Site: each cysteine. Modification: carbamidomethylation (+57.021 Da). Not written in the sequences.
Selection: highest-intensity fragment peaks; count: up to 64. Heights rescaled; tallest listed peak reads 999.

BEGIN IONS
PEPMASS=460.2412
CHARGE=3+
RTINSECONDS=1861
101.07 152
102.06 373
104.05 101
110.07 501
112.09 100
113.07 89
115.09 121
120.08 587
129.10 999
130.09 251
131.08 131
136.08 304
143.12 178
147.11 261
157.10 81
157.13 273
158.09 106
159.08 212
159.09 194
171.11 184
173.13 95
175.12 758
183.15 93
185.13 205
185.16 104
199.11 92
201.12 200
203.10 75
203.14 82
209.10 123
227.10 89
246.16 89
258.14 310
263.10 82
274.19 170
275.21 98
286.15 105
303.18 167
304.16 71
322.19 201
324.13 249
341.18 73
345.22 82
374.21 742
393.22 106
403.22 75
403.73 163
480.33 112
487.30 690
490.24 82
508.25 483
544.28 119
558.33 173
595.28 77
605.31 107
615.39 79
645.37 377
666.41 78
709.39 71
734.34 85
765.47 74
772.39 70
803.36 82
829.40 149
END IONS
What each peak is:
| m/z | ion |
|---|---|
| 101.07 | imm. Q |
| 102.06 | imm. E |
| 110.07 | imm. H |
| 112.09 | imm. R-NH3 |
| 131.08 | internal-SA-CO |
| 157.13 | a2 |
| 158.09 | y1-NH3 |
| 159.08 | internal-SA |
| 175.12 | y1 |
| 185.13 | b2 |
| 199.11 | internal-PE-CO |
| 209.10 | internal-HA |
| 227.10 | internal-PE |
| 286.15 | y2-NH3 |
| 303.18 | y2 |
| 322.19 | b3 |
| 324.13 | internal-HAD |
| 374.21 | y3 |
| 393.22 | b4 |
| 487.30 | y4 |
| 490.24 | b5-H2O |
| 508.25 | b5 |
| 558.33 | y5 |
| 605.31 | b6 |
| 645.37 | y6 |
| 734.34 | b7 |
| 803.36 | b8-H2O |
Interpretation: AIHADPESALAQR
Probability correct: 0.99
Molecular formula: C58H95N19O20
Calculated mass: 1377.7001 Da
Intensity explained: 53%
Bonds covered: 11 of 12
Stretches of unproven order: A1-I2

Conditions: In terms of species, the sample is from Myxococcus xanthus DK 1622. Conditions of this sample: strain: DK1622 derivative. Peptides were generated by digestion with trypsin. The instrument in this experiment was Q Exactive.